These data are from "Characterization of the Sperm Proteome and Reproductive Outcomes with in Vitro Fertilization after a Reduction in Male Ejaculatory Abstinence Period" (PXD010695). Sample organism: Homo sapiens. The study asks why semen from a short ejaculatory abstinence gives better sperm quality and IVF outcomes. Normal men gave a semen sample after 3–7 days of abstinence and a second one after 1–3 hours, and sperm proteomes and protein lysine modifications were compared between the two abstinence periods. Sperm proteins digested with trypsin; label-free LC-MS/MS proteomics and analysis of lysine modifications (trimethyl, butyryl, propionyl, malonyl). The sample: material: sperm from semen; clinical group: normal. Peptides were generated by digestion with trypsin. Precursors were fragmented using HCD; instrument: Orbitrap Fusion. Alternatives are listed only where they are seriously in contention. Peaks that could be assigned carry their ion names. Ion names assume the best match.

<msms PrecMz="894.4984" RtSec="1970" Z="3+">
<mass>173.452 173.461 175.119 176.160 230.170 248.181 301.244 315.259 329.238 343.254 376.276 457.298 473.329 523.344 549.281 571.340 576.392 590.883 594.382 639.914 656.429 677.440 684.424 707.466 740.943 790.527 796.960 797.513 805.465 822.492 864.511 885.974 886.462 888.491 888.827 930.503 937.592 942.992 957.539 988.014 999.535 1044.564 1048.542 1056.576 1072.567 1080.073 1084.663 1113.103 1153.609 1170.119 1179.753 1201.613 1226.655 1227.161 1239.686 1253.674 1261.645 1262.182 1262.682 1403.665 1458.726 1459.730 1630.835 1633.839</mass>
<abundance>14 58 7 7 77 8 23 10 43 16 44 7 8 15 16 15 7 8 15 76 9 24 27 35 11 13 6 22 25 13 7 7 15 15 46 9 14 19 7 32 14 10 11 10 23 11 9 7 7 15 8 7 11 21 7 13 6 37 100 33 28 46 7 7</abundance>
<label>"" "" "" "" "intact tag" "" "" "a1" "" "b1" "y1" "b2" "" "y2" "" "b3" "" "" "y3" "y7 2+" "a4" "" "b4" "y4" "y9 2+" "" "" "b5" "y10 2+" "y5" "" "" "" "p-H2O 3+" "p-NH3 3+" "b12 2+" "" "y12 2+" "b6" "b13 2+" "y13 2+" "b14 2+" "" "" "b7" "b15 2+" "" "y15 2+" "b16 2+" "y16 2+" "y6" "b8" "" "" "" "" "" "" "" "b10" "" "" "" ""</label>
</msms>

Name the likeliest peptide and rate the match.
[TMT6plex]-LNNLIC[Carbamidomethyl]DESDVK[TMT6plex]DLAFK[TMT6plex]
Estimated confidence: high, 99%

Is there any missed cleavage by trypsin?
Total missed: 1 (after K12).

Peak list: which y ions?
y1, y2, y3, y4, y5, y6, y7, y9, y10, y12, y13, y15 and y16.

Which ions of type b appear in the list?
b1, b2, b3, b4, b5, b6, b7, b8, b10, b12, b13, b14, b15 and b16.

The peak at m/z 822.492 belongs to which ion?
The signal at m/z 822.492 corresponds to y5, namely the last 5 residues (DLAFK), charge 1+.